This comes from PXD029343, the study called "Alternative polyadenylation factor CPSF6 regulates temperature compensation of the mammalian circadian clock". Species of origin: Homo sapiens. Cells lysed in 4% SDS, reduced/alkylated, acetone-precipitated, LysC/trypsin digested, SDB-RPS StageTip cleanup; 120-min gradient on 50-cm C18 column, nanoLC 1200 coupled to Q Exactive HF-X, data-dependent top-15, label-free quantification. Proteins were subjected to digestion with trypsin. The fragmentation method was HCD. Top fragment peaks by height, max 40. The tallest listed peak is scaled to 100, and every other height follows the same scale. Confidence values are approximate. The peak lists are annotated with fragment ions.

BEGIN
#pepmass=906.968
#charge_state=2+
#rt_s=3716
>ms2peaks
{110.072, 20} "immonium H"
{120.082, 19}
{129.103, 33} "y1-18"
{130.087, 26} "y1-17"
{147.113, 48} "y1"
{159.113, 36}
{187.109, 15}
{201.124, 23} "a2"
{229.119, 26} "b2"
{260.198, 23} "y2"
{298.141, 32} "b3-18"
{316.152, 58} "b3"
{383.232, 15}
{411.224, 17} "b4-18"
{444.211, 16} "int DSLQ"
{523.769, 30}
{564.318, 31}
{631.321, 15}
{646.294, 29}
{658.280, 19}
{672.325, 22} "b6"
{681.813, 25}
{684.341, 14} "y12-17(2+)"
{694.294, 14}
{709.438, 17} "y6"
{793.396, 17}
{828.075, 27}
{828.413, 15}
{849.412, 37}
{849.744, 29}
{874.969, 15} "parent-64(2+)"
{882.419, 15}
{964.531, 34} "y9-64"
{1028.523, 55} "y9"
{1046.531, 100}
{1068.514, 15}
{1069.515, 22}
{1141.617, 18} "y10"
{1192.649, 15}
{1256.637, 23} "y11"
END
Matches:
1. LDSLQDIGM(+15.99)DHQALLK (0.99)
Molecular formula: C77H129N21O27S
Matched intensity: 49%
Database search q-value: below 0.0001
Source protein: Nucleobindin-2 (NUCB2, P80303)
Location: 122-137
Organism: Homo sapiens
Neutral mass: 1811.921 Da
Order not shown by the fragments: L1-D2, L4-Q5, G8-D10, H11-L14